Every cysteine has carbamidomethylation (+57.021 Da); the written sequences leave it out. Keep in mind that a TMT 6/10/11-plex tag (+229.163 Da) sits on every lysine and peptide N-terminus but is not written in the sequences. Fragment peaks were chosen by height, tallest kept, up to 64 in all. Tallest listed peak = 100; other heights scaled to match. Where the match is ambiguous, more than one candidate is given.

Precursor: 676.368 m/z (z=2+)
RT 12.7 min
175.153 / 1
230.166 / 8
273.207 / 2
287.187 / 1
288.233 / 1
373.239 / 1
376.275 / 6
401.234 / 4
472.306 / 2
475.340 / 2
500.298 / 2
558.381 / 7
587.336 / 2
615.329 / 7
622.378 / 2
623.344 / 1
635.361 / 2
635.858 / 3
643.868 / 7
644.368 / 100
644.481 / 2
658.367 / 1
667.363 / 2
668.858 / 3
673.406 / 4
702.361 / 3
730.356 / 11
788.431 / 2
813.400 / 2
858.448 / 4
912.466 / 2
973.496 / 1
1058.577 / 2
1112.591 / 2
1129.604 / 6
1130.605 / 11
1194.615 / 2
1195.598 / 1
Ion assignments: 644.368: precursor-CH4SO++ | 730.356: b5+ | 558.381: y3-CH4SO+ | 615.329: b4+ | 376.275: y1+ | 673.406: y4-CH4SO+ | 401.234: b2+ | 702.361: a5+ | 912.466: b7-CH4SO+ | 667.363: precursor-H2O++ | 472.306: a3+ | 622.378: y3+ | 475.340: y2+ | 500.298: b3+ | 587.336: a4+ | 788.431: y5-CH4SO+ | 287.187: b1+ | 373.239: a2+
Leading candidate: GNVDDM[+15.9949]VK
Posterior probability: 0.99
Chemical formula: C51[13C]8H100N12[15N]2O19S
Monoisotopic mass: 1350.7219 Da
Bond coverage: 7 of 7
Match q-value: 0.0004
Measured neutral mass: 1350.721 Da

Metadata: The sample originates from Gallus gallus. Experimental condition: strain: specific-pathogen-free chicken; material: bursa of Fabricius; fraction: 5. Proteolysis was carried out with trypsin. Fragmentation: HCD; instrument: Q Exactive Plus.